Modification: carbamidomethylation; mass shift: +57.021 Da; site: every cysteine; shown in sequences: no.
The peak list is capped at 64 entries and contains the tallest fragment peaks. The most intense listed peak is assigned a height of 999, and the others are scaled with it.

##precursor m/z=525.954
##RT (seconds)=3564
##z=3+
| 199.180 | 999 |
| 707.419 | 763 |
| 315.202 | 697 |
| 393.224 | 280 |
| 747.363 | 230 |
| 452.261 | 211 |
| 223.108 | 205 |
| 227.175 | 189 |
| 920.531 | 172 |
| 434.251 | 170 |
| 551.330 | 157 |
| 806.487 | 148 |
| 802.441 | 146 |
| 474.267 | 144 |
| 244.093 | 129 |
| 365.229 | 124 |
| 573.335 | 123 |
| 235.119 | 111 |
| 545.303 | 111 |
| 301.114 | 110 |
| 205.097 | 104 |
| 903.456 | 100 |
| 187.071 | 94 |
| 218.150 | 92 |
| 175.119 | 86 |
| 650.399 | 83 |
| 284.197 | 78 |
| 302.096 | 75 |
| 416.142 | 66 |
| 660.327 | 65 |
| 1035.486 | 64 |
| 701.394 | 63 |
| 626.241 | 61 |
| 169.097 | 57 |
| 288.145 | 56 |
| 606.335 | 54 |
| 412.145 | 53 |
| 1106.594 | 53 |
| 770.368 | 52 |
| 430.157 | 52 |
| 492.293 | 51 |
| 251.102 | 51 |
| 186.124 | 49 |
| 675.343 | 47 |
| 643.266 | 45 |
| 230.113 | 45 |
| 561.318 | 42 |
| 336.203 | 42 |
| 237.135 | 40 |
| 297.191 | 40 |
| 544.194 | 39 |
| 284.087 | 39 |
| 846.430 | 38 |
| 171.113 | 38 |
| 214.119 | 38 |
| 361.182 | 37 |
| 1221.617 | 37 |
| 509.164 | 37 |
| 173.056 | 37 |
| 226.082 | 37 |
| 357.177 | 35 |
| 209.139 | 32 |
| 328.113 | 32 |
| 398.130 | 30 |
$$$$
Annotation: [(218.150, "y(2) +AK"), (315.202, "y(3) +P"), (452.261, "y(4) +H"), (551.330, "y(5) +V"), (650.399, "y(6) +V"), (707.419, "y(7) +G"), (806.487, "y(8) +V"), (920.531, "y(9) +N"), (1106.594, "y(11) +GE"), (1221.617, "y(12) +D"), (675.343, "y(14)^2+ +GA"), (227.175, "b(2) +LI"), (284.197, "b(3) +G"), (770.368, "b(8)"), (297.191, "y(3)-18"), (434.251, "y(4)-18"), (199.180, "a(2)"), (169.097, "int. PA"), (171.113, "int. IG"), (173.056, "int. DG"), (186.124, "int. NV-28"), (187.071, "int. AD"), (209.139, "int. VH-28"), (214.119, "int. NV"), (226.082, "int. EN-18"), (235.119, "int. HP"), (237.135, "int. VH"), (244.093, "int. EN"), (284.087, "int. DGE-18"), (301.114, "int. GEN"), (302.096, "int. DGE"), (336.203, "int. VVH"), (357.177, "int. IGAD"), (393.224, "int. GVVH"), (416.142, "int. DGEN")]
First choice: LIGADGENVGVVHPAK
Confidence in the match: secure, 99%
Formula: C69H114N20O22
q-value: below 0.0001
Protein match: Translation initiation factor IF-3 (infC, Q5LQ58)
Species: Ruegeria pomeroyi
Probably mixed in: SYTQVLADR/2 at m/z 526.77, with y(1) 175.119, b(2) 251.102, y(3) 361.182, y(4) 474.267, y(5) 573.335, y(6) 701.394, y(7) 802.441

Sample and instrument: Organisms in this study: Alteromonas macleodii and Ruegeria pomeroyi DSS-3. The sample: strain: DSS-3; material: cells; medium: glucose + acetate. Digest: trypsin. Measurements were performed with Orbitrap Fusion as the instrument.